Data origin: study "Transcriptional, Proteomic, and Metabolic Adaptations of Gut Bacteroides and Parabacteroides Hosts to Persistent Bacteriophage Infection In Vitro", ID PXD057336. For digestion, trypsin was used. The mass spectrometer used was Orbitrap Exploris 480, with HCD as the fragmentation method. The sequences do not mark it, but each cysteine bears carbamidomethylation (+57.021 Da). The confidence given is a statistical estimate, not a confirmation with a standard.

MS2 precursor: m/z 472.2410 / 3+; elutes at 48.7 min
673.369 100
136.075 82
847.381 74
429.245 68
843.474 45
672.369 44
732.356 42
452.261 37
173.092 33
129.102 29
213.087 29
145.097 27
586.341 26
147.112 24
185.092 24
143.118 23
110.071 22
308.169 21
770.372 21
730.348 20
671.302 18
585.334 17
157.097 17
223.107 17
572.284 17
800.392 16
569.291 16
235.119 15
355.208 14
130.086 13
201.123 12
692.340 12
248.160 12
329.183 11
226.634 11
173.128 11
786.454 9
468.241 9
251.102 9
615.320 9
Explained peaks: 110.071: immonium H | 129.102: y1-H2O | 130.086: y1-NH3 | 136.075: immonium Y | 143.118: a2 | 147.112: y1 | 201.123: y2-NH3 | 226.634: y4 2+ | 308.169: b3 | 355.208: y3 | 452.261: y4 | 572.284: b5 | 615.320: y5 | 730.348: y6 | 800.392: b7
Best hit: GLHYTIDYPHAK (high)
PTMs: none | Chemical formula: C66H95N17O18 | Precursor error: -2.1 ppm | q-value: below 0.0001 | Measured neutral mass: 1413.701 Da